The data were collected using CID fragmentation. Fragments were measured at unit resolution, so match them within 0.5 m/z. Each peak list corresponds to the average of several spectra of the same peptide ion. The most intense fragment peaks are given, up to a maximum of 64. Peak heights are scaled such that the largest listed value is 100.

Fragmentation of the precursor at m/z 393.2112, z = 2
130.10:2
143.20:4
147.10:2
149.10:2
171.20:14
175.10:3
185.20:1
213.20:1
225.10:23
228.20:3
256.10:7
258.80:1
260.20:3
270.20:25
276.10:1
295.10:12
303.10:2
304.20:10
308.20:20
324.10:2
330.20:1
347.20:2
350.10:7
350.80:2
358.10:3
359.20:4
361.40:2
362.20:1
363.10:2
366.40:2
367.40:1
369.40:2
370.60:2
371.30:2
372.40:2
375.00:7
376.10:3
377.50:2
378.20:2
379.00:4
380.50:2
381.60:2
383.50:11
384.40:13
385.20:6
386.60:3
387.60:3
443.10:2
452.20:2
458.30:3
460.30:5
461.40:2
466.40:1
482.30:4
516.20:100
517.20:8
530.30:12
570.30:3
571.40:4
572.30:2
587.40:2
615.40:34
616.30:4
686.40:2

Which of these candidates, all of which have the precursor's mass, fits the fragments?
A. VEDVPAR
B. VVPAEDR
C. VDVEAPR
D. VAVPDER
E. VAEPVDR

Best fit: D
Matches among the b and y ions: 3 for A, 4 for B, 4 for C, 11 for D and 5 for E.

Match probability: 0.99
Labelled peaks: {"143.20": "a2", "171.20": "b2", "175.10": "y1", "270.20": "b3", "304.20": "y2", "308.20": "y5^2+", "384.40": "parent-H2O^2+", "482.30": "b5", "516.20": "y4", "517.20": "y4 isotope", "615.40": "y5", "616.30": "y5 isotope", "686.40": "y6"}